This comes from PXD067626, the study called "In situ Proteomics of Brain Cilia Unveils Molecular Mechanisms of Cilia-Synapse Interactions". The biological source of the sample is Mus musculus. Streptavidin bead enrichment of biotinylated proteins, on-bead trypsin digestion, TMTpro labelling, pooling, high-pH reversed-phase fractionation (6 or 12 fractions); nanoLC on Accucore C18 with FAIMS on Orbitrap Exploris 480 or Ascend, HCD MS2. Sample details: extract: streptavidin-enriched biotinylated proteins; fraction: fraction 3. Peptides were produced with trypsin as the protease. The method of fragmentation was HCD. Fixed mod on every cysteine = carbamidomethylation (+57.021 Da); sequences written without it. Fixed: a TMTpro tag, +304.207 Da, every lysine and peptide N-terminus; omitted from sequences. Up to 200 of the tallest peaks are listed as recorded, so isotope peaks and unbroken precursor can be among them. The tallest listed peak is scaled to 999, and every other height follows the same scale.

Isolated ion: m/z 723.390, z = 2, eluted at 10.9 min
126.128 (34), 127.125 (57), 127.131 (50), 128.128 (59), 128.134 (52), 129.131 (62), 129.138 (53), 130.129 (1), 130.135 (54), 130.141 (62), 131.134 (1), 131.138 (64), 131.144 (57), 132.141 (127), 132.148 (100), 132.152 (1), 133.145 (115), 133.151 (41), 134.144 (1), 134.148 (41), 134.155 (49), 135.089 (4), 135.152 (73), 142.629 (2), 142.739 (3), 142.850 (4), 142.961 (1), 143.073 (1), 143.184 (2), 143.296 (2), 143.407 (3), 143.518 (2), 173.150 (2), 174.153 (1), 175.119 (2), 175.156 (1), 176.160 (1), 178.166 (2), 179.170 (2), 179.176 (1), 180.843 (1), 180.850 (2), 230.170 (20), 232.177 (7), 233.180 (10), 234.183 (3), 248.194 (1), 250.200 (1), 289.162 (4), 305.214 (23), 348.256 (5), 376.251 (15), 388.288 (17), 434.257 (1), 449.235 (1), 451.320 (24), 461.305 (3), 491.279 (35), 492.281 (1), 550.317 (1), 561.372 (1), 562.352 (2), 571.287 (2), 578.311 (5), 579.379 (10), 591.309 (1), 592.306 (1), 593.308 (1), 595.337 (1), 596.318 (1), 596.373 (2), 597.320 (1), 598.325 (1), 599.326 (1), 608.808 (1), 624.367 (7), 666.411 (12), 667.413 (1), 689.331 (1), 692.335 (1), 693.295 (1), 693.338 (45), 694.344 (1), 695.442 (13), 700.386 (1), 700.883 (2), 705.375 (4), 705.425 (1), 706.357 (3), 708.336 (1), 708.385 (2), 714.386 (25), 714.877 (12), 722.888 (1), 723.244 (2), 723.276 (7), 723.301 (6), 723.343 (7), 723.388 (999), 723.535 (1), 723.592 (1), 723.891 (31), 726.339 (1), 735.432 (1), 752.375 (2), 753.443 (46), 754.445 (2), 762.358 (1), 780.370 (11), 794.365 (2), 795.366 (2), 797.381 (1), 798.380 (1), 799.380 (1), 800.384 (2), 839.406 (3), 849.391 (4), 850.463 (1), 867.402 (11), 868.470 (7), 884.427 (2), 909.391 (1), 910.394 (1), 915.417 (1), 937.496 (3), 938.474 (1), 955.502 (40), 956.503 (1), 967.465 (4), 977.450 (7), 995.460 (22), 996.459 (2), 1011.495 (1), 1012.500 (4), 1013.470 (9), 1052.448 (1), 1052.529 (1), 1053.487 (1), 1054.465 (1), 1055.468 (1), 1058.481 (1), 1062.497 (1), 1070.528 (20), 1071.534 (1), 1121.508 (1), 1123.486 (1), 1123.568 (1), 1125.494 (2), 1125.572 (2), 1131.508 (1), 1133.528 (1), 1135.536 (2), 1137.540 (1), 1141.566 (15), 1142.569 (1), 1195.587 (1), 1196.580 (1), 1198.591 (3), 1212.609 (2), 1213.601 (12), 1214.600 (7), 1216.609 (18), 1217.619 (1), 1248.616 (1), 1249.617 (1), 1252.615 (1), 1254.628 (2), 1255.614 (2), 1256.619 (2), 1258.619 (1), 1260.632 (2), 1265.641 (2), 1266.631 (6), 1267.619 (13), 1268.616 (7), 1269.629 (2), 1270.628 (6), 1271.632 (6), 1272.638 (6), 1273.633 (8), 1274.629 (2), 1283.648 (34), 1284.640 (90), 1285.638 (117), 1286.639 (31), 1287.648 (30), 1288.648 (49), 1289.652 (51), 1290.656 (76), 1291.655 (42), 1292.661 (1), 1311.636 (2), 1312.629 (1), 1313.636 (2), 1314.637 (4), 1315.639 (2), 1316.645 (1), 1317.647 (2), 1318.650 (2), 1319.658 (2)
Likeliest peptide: ADSDSSQK
Certainty: very high, 99%
Chemical formula: C47[13C]14H102N12[15N]4O23
Matched intensity: 74%
Bonds covered: 7 of 7
Measured neutral mass: 1444.765 Da
Order not shown by the fragments: none
Matched peaks: 126.128: tag reporter, 127.125: tag reporter, 127.131: tag reporter, 128.128: tag reporter, 128.134: tag reporter, 129.131: tag reporter, 129.138: tag reporter, 130.129: tag reporter, 130.135: tag reporter, 130.141: tag reporter, 131.134: tag reporter, 131.138: tag reporter, 131.144: tag reporter, 132.141: tag reporter, 132.148: tag reporter, 132.152: tag reporter, 133.145: tag reporter, 133.151: tag reporter, 134.144: tag reporter, 134.148: tag reporter, 134.155: tag reporter, 135.152: tag reporter, 305.214: tag ion, 348.256: a1, 376.251: b1, 451.320: y1, 491.279: b2, 492.281: b2 M+1, 550.317: a3, 561.372: y2-H2O, 562.352: y2-NH3, 578.311: b3, 579.379: y2, 666.411: y3, 667.413: y3 M+1, 693.338: b4, 694.344: b4 M+1, 714.386: precursor-H2O 2+, 714.877: precursor-NH3 2+, 723.388: precursor 2+, 723.891: precursor 2+ M+1, 735.432: y4-H2O, 752.375: a5, 753.443: y4, 754.445: y4 M+1, 762.358: b5-H2O, 780.370: b5, 839.406: a6, 849.391: b6-H2O, 850.463: y5-H2O, 867.402: b6, 868.470: y5, 937.496: y6-H2O, 938.474: y6-NH3, 955.502: y6, 956.503: y6 M+1, 967.465: a7, 977.450: b7-H2O, 995.460: b7, 996.459: b7 M+1, 1070.528: y7, 1071.534: y7 M+1